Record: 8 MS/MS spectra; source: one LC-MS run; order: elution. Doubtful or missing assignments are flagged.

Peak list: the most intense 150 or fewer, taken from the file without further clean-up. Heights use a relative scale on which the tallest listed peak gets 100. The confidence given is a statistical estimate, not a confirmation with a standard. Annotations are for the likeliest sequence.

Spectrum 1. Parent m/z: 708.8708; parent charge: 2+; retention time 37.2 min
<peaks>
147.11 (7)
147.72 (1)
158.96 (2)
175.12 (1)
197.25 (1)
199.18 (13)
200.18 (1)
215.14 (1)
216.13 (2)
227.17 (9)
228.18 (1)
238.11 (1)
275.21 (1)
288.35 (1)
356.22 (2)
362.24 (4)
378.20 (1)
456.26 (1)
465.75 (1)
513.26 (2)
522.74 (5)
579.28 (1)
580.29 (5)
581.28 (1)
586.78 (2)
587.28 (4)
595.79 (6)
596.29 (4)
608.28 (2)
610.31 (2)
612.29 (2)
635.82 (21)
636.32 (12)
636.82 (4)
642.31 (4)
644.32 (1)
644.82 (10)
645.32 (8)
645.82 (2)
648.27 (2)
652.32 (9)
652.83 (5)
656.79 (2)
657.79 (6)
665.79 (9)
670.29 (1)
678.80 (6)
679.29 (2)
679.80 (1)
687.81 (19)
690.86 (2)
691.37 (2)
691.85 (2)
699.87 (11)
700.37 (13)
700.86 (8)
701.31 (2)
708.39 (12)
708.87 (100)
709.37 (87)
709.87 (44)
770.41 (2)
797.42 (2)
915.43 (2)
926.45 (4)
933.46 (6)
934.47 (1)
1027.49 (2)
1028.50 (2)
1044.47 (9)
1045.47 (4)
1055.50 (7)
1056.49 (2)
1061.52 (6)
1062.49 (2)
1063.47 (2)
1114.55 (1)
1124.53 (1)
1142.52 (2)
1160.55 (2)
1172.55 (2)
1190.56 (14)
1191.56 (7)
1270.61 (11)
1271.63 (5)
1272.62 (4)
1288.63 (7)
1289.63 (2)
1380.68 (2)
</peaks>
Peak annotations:
- y1, 147.11
- a2, 199.18
- a2 13C, 200.18
- int(SK), 216.13
- b2, 227.17
- b2 13C, 228.18
- y2, 275.21
- b3, 356.22
- y3, 362.24
- y4, 513.26
- y9-H2O 2+, 586.78
- y9-NH3 2+, 587.28
- y9 2+, 595.79
- y9 2+ 13C, 596.29
- b10 2+, 635.82
- b10 2+ 13C, 636.32
- b10 2+ 13C2, 636.82
- y5, 642.31
- y10 2+, 652.32
- precursor-H2O 2+, 699.87
- precursor-NH3 2+, 700.37
- precursor-NH3 2+ 13C, 700.86
- precursor 2+, 708.87
- precursor 2+ 13C, 709.37
- precursor 2+ 13C2, 709.87
- y6, 770.41
- y7, 933.46
- y7 13C, 934.47
- b8, 1055.50
- b8 13C, 1056.49
- y8, 1061.52
- b9-H2O, 1124.53
- b9, 1142.52
- y9-H2O, 1172.55
- y9, 1190.56
- y9 13C, 1191.56
- b10, 1270.61
Top candidate: LLEQYKEESKK plus a sodium ion in place of a proton (+21.982 Da), site not determined 90%

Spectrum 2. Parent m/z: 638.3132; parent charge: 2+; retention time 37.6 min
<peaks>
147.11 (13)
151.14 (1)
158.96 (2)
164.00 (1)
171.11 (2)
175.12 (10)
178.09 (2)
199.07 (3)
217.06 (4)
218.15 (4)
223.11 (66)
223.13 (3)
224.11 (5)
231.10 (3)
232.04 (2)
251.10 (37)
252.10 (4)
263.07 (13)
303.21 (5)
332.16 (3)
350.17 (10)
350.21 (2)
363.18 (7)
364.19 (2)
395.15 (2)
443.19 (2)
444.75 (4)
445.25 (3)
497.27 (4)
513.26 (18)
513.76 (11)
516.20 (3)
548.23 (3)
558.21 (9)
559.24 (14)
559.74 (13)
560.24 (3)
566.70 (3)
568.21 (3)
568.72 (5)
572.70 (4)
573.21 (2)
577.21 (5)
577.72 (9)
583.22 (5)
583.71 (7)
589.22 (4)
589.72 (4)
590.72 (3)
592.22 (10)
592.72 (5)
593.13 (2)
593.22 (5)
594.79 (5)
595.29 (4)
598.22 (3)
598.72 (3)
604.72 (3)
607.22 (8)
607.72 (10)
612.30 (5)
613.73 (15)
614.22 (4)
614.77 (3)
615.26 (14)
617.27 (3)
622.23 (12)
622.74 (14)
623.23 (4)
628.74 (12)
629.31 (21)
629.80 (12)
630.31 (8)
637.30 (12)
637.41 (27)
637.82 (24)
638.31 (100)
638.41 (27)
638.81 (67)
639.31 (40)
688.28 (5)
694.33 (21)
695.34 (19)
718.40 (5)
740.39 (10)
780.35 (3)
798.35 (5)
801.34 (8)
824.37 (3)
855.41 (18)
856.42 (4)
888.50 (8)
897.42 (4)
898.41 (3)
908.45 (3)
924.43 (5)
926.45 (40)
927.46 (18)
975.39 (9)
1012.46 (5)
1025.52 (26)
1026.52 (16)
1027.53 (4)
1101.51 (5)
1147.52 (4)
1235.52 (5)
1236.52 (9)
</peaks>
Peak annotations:
- y1, 147.11
- int(VA), 171.11
- y2, 218.15
- a2, 223.11
- a2 13C, 224.11
- b2, 251.10
- b2 13C, 252.10
- b3-H2O, 332.16
- b3, 350.17
- y10 2+, 513.26
- y10 2+ 13C, 513.76
- y11 2+, 594.79
- y11 2+ 13C, 595.29
- y6, 612.30
- precursor-H2O 2+, 629.31
- precursor-NH3 2+, 629.80
- precursor-NH3 2+ 13C, 630.31
- precursor 2+, 638.31
- precursor 2+ 13C, 638.81
- precursor 2+ 13C2, 639.31
- y7, 740.39
- b7, 801.34
- y8, 855.41
- y9-H2O, 908.45
- y9, 926.45
- y9 13C, 927.46
- y10, 1025.52
- y10 13C, 1026.52
- y10 13C2, 1027.53
Top candidate: SYVADKDVASAK, carrying a sodium ion in place of a proton (+21.982 Da) at an undetermined site 90%

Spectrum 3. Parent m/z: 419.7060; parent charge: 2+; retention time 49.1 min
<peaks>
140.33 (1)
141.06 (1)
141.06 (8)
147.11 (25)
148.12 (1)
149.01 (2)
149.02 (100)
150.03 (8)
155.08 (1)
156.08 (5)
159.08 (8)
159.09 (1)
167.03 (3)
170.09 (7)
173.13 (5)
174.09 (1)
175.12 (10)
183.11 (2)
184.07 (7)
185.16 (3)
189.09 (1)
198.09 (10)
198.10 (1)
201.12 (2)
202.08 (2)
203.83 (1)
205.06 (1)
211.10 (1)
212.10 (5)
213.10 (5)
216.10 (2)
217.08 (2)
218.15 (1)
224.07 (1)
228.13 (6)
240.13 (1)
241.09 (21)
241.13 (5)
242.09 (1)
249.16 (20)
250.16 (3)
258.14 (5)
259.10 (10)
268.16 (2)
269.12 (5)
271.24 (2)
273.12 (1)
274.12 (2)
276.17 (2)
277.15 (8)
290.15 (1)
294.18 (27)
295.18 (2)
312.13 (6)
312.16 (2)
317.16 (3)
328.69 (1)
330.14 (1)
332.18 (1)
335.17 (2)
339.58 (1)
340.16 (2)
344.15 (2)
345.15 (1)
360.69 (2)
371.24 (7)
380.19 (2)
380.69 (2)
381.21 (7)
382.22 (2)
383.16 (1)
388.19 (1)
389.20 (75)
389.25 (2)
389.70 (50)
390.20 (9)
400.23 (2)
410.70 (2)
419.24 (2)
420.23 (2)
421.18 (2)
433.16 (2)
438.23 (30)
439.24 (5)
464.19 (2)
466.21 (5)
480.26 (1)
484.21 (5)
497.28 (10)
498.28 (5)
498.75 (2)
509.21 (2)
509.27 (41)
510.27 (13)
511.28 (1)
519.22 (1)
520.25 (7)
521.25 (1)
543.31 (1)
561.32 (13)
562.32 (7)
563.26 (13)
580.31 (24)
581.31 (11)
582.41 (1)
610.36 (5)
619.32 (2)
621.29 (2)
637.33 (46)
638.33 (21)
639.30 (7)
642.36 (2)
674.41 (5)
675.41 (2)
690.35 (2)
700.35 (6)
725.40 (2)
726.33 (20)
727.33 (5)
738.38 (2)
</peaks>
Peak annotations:
- y1, 147.11
- y1 13C, 148.12
- a2, 174.09
- b2-H2O, 184.07
- int(AGS-H2O), 198.09
- b2, 202.08
- y4-NH3 2+, 211.10
- int(AGS), 216.10
- b3-H2O, 241.09
- b3-H2O 13C, 242.09
- b3, 259.10
- y2-H2O, 276.17
- y2-NH3, 277.15
- y2, 294.18
- y2 13C, 295.18
- b4-H2O, 312.13
- b4, 330.14
- y8-H2O 2+, 360.69
- y3, 381.21
- b5-H2O, 383.16
- precursor-H2O 2+, 410.70
- y4, 438.23
- y4 13C, 439.24
- y5, 509.27
- y6, 580.31
- y6 13C, 581.31
- y7-H2O, 619.32
- y7, 637.33
- y7 13C, 638.33
- y8, 738.38
Top candidate: [Carbamyl]-GTGAAGSFK 85%
Precursor mass error: -0.8 ppm | Bonds covered: 8 of 8 | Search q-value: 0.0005

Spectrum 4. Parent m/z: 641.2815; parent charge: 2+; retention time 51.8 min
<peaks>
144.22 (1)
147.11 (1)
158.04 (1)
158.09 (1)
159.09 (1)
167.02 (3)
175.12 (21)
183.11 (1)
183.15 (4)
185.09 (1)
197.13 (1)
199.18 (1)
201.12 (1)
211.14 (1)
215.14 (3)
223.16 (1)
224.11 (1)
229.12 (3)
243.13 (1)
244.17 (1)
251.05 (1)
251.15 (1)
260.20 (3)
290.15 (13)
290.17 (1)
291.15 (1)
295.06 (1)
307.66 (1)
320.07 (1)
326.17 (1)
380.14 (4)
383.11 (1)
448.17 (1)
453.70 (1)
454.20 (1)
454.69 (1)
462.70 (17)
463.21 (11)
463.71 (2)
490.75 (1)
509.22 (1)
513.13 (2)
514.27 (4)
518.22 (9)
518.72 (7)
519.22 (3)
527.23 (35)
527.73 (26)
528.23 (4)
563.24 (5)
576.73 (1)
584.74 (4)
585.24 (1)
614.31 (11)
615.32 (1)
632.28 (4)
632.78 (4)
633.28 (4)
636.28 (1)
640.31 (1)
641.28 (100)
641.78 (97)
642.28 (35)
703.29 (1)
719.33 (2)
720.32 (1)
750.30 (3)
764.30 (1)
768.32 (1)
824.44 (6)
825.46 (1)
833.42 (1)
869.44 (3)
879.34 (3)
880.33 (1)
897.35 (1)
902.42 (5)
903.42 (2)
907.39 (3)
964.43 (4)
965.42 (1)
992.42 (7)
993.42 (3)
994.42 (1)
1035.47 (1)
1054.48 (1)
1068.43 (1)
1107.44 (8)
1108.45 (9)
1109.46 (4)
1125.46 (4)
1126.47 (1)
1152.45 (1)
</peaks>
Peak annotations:
- y1-NH3, 158.09
- y1, 175.12
- int(PL-CO), 183.15
- a2, 201.12
- int(PL), 211.14
- int(LE-CO), 215.14
- b2, 229.12
- int(LE), 243.13
- y2, 290.15
- y2 13C, 291.15
- b3, 380.14
- y9-H2O 2+, 518.22
- y9-H2O 2+ 13C, 518.72
- y9-H2O 2+ 13C2, 519.22
- y9 2+, 527.23
- y9 2+ 13C, 527.73
- y9 2+ 13C2, 528.23
- y5, 563.24
- y10 2+, 584.74
- y10 2+ 13C, 585.24
- precursor-H2O 2+, 632.28
- precursor-H2O 2+ 13C, 632.78
- precursor-H2O 2+ 13C2, 633.28
- precursor 2+, 641.28
- precursor 2+ 13C, 641.78
- precursor 2+ 13C2, 642.28
- b6, 719.33
- b6 13C, 720.32
- y8, 902.42
- y8 13C, 903.42
- a9, 964.43
- b9, 992.42
- b9 13C, 993.42
- b9 13C2, 994.42
- b10, 1107.44
Top candidate: IDEPLEGSEDR, carrying a sodium ion in place of a proton (+21.982 Da) at an undetermined site 90%

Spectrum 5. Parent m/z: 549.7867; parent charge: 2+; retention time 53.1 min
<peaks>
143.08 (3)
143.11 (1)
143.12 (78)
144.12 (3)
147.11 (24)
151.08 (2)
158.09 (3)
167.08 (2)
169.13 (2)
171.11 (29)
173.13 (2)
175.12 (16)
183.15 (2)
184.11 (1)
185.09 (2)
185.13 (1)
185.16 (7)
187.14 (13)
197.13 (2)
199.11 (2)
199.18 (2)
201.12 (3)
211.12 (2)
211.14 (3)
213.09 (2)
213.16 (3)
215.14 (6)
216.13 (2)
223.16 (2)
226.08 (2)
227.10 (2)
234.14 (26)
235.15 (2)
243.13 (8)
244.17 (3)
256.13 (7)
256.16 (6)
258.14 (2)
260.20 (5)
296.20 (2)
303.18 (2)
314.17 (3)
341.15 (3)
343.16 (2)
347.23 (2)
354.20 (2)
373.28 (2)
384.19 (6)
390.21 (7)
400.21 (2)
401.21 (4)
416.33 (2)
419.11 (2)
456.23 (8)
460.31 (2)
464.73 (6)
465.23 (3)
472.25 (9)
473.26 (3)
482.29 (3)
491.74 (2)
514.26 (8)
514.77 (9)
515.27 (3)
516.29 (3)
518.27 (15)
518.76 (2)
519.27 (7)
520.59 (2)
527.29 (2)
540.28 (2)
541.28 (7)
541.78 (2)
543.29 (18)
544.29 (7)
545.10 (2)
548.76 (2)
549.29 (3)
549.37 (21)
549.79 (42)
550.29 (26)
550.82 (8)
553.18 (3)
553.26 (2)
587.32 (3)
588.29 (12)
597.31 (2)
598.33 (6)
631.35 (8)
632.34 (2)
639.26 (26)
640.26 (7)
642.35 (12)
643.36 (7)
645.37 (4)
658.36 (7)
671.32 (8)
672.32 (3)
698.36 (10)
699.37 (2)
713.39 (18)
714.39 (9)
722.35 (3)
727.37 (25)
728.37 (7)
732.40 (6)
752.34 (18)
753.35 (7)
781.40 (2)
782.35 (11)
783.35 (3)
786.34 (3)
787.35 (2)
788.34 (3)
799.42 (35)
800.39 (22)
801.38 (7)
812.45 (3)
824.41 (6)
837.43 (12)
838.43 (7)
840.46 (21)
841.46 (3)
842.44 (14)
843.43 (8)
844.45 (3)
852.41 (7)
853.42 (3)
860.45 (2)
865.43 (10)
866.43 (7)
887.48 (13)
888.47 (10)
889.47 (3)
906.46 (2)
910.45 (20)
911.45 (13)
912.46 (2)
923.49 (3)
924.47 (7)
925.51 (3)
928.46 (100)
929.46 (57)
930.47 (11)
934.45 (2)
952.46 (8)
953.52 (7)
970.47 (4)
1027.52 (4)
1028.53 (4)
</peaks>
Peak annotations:
- a2, 143.12
- a2 13C, 144.12
- y1, 147.11
- b2, 171.11
- int(IS-CO), 173.13
- int(IS), 201.12
- y2-H2O, 216.13
- y2, 234.14
- y2 13C, 235.15
- y3, 347.23
- y7 2+, 400.21
- y4, 460.31
- y8 2+, 464.73
- y8 2+ 13C, 465.23
- y9 2+, 514.26
- y9 2+ 13C, 514.77
- y9 2+ 13C2, 515.27
- precursor 2+, 549.79
- precursor 2+ 13C, 550.29
- y5, 597.31
- b6, 639.26
- b6 13C, 640.26
- y6, 698.36
- y6 13C, 699.37
- b7, 752.34
- y7-H2O, 781.40
- y7, 799.42
- a8, 837.43
- a8 13C, 838.43
- b8, 865.43
- b8 13C, 866.43
- y8-H2O, 910.45
- y8-H2O 13C, 911.45
- y8-H2O 13C2, 912.46
- a9, 924.47
- y8, 928.46
- y8 13C, 929.46
- y8 13C2, 930.47
- b9-H2O, 934.45
- b9, 952.46
- y9, 1027.52
- y9 13C, 1028.53
Top candidate: AVETTDIISK plus a sodium ion in place of a proton (+21.982 Da), site not determined 90%

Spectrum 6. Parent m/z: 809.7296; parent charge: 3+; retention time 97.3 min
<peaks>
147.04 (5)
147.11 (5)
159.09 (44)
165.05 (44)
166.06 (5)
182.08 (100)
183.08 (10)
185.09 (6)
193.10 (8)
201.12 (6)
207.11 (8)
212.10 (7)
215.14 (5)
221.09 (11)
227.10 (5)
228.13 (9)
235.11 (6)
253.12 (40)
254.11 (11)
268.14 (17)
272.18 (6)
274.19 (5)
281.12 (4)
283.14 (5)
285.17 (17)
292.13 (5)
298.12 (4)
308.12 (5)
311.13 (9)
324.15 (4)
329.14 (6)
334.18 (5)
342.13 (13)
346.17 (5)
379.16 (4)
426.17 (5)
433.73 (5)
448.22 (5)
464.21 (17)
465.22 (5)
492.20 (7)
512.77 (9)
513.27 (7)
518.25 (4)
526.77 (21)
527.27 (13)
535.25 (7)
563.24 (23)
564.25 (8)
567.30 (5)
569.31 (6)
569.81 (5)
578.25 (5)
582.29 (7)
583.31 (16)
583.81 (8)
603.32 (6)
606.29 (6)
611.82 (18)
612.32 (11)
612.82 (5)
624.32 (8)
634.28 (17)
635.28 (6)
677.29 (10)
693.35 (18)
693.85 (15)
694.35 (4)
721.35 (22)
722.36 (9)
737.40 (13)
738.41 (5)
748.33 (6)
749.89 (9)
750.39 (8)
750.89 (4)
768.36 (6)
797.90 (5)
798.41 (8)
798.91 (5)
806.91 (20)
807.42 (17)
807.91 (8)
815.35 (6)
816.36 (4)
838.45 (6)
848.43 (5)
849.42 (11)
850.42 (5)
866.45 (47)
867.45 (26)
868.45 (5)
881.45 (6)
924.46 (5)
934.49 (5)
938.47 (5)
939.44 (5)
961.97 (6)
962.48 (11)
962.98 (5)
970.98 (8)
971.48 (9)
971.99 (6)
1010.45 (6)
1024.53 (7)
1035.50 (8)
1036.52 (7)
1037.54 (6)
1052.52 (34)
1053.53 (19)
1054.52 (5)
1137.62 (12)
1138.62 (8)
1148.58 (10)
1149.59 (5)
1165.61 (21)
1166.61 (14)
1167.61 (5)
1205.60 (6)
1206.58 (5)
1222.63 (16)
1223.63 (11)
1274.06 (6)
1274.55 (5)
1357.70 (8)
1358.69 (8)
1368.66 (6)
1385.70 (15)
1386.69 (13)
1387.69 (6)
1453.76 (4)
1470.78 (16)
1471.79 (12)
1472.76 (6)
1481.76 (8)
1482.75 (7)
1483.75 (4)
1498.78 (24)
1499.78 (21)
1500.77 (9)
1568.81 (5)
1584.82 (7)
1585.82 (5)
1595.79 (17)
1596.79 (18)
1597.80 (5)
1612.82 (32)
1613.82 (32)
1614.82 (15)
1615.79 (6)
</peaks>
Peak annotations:
- b2-H2O, 185.09
- b4-H2O, 329.14
- y7 2+, 433.73
- b5-H2O, 492.20
- b6-H2O, 563.24
- b6-H2O 13C, 564.25
- y10 2+, 569.31
- y10 2+ 13C, 569.81
- b8-H2O, 677.29
- y7-H2O, 848.43
- y7-NH3, 849.42
- y7-NH3 13C, 850.42
- y7, 866.45
- y7 13C, 867.45
- y7 13C2, 868.45
- y10, 1137.62
- y10 13C, 1138.62
- y12, 1357.70
- y12 13C, 1358.69
Top candidate: TTSGYAGGLSSSYGGLTSPGFRFR isolated at M+1 60%

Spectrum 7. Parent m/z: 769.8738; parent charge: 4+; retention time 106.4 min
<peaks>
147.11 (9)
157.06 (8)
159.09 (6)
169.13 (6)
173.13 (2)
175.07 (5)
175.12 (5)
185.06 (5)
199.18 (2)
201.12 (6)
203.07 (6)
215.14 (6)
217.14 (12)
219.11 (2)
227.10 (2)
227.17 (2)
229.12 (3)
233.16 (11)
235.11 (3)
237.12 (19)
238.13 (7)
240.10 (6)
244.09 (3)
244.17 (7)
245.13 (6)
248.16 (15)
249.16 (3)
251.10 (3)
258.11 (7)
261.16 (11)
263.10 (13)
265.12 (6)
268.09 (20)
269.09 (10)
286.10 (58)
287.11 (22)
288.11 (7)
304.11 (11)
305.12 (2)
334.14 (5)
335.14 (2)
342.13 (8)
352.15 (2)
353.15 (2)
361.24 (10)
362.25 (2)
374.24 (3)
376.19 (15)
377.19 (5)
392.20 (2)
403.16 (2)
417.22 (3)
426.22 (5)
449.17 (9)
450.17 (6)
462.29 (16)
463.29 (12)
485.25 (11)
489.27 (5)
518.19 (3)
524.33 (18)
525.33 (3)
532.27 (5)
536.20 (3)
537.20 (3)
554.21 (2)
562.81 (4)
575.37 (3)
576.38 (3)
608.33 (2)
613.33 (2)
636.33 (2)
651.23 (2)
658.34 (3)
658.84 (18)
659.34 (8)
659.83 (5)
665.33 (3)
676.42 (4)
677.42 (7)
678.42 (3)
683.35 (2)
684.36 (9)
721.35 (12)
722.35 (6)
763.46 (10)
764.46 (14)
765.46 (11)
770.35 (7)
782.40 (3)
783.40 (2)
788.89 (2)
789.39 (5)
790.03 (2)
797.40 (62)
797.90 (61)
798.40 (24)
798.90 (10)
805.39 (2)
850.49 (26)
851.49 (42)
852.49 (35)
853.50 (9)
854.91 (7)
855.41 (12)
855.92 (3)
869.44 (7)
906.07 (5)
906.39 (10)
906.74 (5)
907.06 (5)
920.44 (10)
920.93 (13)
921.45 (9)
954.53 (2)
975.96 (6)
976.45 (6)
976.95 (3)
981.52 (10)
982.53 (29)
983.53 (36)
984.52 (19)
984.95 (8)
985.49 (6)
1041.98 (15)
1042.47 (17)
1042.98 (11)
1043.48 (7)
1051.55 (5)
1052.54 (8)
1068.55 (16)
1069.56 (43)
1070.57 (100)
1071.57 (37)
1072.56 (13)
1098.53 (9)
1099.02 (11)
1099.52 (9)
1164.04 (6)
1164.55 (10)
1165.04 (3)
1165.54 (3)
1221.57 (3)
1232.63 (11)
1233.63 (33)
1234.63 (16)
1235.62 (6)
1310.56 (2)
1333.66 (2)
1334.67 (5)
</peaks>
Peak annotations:
- y1, 175.12
- a2, 235.11
- b2, 263.10
- b3, 376.19
- b3 13C, 377.19
- b4, 489.27
- y4, 524.33
- y4 13C, 525.33
- y9 2+, 562.81
- b5, 636.33
- y11 2+, 684.36
- y13-NH3 2+, 788.89
- y13-NH3 2+ 13C, 789.39
- y13 2+, 797.40
- y13 2+ 13C, 797.90
- y13 2+ 13C2, 798.40
- y13 2+ 13C3, 798.90
- y14 2+, 854.91
- y14 2+ 13C, 855.41
- y15 2+, 920.44
- y16-NH3 2+, 975.96
- y17 2+, 1041.98
- y17 2+ 13C, 1042.47
- y17 2+ 13C2, 1042.98
- y17 2+ 13C3, 1043.48
- y18 2+, 1098.53
- y19 2+, 1164.04
- y19 2+ 13C, 1164.55
- y19 2+ 13C2, 1165.04
- y19 2+ 13C3, 1165.54
Top candidate: FDLLFIMLDQMDPEQDREISDHVLR isolated at M+1 70%; FDLLFIMLDQ[Deamidated]MDPEQDREISDHVLR 5%
The 1 Da shift has two readings: isotope or deamidation.

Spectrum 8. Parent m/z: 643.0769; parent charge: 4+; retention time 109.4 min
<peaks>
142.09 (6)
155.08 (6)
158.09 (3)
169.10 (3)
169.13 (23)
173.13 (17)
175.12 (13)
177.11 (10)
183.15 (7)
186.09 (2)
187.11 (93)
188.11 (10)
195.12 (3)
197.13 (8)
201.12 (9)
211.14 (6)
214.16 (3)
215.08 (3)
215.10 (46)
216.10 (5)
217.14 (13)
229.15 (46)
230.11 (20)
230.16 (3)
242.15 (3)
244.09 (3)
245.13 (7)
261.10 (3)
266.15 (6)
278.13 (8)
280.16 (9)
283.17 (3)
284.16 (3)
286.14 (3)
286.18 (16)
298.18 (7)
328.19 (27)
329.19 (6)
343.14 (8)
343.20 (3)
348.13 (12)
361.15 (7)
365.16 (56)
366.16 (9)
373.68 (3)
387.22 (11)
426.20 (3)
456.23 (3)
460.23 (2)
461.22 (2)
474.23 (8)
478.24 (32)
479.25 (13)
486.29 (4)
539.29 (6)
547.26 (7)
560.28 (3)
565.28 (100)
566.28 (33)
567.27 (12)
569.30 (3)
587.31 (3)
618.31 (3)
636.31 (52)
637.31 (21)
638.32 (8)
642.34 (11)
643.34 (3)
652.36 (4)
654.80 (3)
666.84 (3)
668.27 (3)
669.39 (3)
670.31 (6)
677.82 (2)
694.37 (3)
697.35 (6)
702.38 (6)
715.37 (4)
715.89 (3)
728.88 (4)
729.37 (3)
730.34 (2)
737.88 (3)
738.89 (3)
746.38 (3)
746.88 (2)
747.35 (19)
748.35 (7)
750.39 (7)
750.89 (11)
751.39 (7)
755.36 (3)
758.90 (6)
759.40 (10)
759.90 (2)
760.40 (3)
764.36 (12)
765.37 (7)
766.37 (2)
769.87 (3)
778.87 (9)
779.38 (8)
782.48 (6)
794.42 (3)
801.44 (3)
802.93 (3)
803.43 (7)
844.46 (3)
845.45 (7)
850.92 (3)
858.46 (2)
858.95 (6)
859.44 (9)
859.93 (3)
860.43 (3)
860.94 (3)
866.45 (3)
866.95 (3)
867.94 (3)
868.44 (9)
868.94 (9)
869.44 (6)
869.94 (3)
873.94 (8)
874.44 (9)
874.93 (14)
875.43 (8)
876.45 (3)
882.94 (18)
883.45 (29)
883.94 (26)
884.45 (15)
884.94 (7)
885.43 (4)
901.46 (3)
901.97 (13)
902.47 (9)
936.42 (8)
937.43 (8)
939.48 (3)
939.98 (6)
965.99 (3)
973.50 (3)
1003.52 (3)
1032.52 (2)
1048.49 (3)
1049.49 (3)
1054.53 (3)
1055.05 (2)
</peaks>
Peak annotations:
- y1-NH3, 158.09
- y1, 175.12
- y2-NH3, 261.10
- y2, 278.13
- int(DIV), 328.19
- int(DIV) 13C, 329.19
- int(LTQ), 343.20
- y3-NH3, 348.13
- y3, 365.16
- y3 13C, 366.16
- y4-H2O, 460.23
- y4-NH3, 461.22
- y4, 478.24
- y4 13C, 479.25
- y5-H2O, 547.26
- y5, 565.28
- y5 13C, 566.28
- y13-NH3 2+, 654.80
Top candidate: GDIVLTQSPAM[Oxidation]LSVTSGESISLSCR isolated at M+2 55%

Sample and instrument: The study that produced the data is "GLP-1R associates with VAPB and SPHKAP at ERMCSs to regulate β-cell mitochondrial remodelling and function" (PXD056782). organism=Rattus norvegicus. Sample details: material: beta cell line (insulinoma cells); extract: anti-FLAG co-immunoprecipitate, on-bead tryptic digest. Proteolytic enzyme: trypsin. Instrument: Q Exactive; fragmentation: HCD.